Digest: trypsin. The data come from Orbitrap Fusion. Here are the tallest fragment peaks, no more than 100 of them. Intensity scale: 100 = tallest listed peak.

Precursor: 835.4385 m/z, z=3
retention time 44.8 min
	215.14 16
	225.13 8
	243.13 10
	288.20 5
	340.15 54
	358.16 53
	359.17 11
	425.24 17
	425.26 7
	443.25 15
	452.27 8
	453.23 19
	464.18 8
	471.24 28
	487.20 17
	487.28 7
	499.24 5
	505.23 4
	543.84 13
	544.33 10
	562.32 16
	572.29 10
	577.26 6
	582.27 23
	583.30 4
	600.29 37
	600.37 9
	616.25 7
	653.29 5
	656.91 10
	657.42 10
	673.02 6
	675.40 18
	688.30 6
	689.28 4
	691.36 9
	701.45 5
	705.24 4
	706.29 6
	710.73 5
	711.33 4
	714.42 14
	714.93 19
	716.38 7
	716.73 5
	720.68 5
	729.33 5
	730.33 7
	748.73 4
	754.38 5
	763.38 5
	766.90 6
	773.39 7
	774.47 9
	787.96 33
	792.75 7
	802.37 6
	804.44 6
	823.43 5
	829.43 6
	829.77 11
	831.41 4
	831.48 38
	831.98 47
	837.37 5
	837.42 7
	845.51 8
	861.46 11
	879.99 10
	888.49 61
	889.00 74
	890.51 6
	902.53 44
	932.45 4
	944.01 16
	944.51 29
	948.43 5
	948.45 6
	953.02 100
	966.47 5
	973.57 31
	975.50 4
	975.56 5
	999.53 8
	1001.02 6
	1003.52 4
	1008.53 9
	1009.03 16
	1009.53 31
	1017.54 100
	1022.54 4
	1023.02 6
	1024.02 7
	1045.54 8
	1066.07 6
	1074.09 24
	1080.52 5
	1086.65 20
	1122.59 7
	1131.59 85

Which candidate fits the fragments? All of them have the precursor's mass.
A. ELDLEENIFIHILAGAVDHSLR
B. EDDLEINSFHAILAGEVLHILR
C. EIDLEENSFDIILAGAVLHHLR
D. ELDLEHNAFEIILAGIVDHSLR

C.

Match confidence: 0.99
Annotated peaks: 288.20 = y2+ | 425.26 = y3+ | 562.32 = y4+ | 675.40 = y5+ | 774.47 = y6+ | 845.51 = y7+ | 902.53 = y8+ | 973.57 = y9+ | 487.28 = y9++ | 1086.65 = y10+ | 600.37 = y11++ | 656.91 = y12++ | 714.42 = y13++ | 787.96 = y14++ | 831.48 = y15++ | 888.49 = y16++ | 953.02 = y17++ | 1017.54 = y18++ | 1074.09 = y19++ | 1131.59 = y20++ | 243.13 = b2+ | 358.16 = b3+ | 471.24 = b4+ | 600.29 = b5+ | 729.33 = b6+ | 443.25 = y8-NH3++ | 879.99 = y16-NH3++ | 944.01 = y17-H2O++ | 944.51 = y17-NH3++ | 1008.53 = y18-H2O++ | 1009.03 = y18-NH3++ | 1122.59 = y20-H2O++ | 225.13 = b2-H2O+ | 340.15 = b3-H2O+ | 453.23 = b4-H2O+ | 582.27 = b5-H2O+ | 711.33 = b6-H2O+ | 215.14 = a2+ | 572.29 = a5+ | 829.43 = precursor-H2O+++ | 829.77 = precursor-NH3+++ | 487.20 = internal DLEE | 657.42 = y12++ isotope | 714.93 = y13++ isotope | 831.98 = y15++ isotope | 889.00 = y16++ isotope | 1009.53 = y18-NH3++ isotope